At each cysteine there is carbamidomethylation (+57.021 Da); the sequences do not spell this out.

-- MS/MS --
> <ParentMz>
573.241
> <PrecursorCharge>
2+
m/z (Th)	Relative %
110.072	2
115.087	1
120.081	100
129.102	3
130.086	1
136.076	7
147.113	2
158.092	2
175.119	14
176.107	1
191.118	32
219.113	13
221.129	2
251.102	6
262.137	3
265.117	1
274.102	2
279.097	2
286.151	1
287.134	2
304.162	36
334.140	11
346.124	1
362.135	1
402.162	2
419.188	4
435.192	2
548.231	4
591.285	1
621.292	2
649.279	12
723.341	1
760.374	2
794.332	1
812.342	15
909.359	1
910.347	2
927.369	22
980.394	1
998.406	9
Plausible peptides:
1. FADYTEDER (99%)
Molecular formula: C49H68N12O20 | Theoretical neutral mass: 1144.4673 Da | Intensity explained: 92% | Backbone bonds with an ion: 8 of 8 | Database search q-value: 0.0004 | Source protein: SFRICE_025813 (LOC118264679, A0A2H1W9H6) | Protein positions: 88-96 | Neutral mass: 1144.467 Da
What each peak is:
120.081	imm. F
136.076	imm. Y
158.092	y1-17
175.119	y1
191.118	a2
219.113	b2
251.102	DY-28 internal
265.117	YT internal
279.097	DY internal
286.151	y2-18
287.134	y2-17
304.162	y2
334.140	b3
346.124	TED internal
402.162	y3-17
419.188	y3
548.231	y4
649.279	y5
794.332	y6-18
812.342	y6
909.359	y7-18
910.347	y7-17
927.369	y7
980.394	y8-18
998.406	y8

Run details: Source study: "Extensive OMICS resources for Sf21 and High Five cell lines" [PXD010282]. Species listed for the study: Spodoptera frugiperda and Trichoplusia ni. Sample conditions: strain: Sf21; material: cells; extract: tryptic peptides, high pH reversed-phase prefractionated; method: MaxQuant Andromeda peak list, HCD FTMS. Proteins were cut into peptides with trypsin. Fragment peaks have been charge-reduced to 1+ wherever their charge could be determined.